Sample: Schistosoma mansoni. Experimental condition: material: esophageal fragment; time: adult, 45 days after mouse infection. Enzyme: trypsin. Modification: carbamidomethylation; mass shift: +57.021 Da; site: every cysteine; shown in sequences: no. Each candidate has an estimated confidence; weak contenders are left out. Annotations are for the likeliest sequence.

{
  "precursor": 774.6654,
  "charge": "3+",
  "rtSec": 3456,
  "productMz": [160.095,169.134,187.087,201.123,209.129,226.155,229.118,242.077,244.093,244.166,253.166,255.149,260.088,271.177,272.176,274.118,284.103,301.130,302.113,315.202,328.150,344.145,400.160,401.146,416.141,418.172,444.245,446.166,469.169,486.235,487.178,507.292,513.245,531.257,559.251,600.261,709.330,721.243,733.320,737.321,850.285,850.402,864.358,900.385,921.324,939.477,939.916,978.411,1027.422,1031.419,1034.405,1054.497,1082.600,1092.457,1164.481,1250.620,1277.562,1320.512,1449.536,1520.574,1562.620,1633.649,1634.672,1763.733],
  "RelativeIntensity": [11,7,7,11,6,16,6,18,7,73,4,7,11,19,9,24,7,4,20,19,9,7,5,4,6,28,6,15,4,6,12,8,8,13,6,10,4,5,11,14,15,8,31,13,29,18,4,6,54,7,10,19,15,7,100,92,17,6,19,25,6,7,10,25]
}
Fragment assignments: 244.166 is y2, 315.202 is y3, 444.245 is y4, 733.320 is y6, 864.358 is y7, 1027.422 is y8, 1164.481 is y9, 1277.562 is y10, 1763.733 is y15, 260.088 is b3, 446.166 is b4, 559.251 is b5, 226.155 is y2-H2O, 242.077 is b3-H2O, 418.172 is a4, 531.257 is a5, 416.141 is int GDQD
Candidate: GSDWLGDQDAIHYMCEEAPK - secure, 99%
Modified residues: only the fixed ones
Explained intensity: 44%
Bonds covered: 11 of 19
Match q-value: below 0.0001
Protein's organism: Schistosoma mansoni
Order taken from the database: G1-D3, G6-A10, C15-E16, P19-K20